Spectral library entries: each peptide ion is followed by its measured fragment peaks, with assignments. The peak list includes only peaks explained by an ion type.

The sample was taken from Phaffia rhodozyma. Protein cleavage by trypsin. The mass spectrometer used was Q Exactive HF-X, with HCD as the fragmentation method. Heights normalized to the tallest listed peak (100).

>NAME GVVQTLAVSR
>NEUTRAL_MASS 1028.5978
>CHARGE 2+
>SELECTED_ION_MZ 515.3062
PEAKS
129.102:74[a2] 157.097:48[b2] 175.119:46[y1] 256.166:16[b3]
262.150:15[y2] 361.218:13[y3] 378.722:20[y7-H2O^2+] 432.256:39[y4]
545.341:29[y5] 646.388:100[y6] 757.423:14[y7-NH3] 774.446:65[y7]
873.516:24[y8]
Reliability: 99%